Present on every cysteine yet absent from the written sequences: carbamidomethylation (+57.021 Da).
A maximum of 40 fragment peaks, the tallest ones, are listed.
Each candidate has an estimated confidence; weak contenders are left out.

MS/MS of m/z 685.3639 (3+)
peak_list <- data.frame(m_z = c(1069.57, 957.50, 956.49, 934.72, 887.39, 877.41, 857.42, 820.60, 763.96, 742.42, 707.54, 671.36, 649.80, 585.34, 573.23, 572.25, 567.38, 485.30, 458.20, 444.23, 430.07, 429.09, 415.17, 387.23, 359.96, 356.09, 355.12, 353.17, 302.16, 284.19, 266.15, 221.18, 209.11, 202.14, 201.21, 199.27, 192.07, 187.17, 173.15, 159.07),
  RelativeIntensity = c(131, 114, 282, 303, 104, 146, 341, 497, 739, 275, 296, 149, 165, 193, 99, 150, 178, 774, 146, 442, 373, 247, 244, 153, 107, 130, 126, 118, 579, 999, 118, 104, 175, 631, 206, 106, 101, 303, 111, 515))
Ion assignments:
- 444.23: y4
- 572.25: y5
- 671.36: y6
- 742.42: y7
- 857.42: y8
- 956.49: y9
- 1069.57: y10
- 649.80: y12^2
- 707.54: y13^2
- 763.96: y14^2
- 820.60: y15^2
- 877.41: y16^2
- 585.34: y16^3
- 934.72: y17^2
- 187.17: b2
- 302.16: b3
- 415.17: b4
- 284.19: b3-H2O
- 159.07: a2
- 387.23: a4
- 957.50: y9 M+1
Peptide: SVDIILDNDLVDAVKPGDR
Probability correct: 0.99
Alternatives: none close
Modified residues: none; Elemental formula: C88H148N24O32; Calculated mass: 2053.0691 Da; Explained intensity: 64%; From protein: DNA replication licensing factor MCM3 (mcm3, Q5RIC5); Location: 215-233; Species: Danio rerio; Observed mass: 2053.070 Da; Residues whose order the peaks leave open: S1-V2, N8-D9, P16-R19

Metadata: Species: Danio rerio. Sample details: material: extracellular vesicles. The enzyme used for digestion was trypsin. Fragment spectra were generated by HCD and measured on LTQ Orbitrap. The fragment scans are low resolution (about ±0.5 m/z).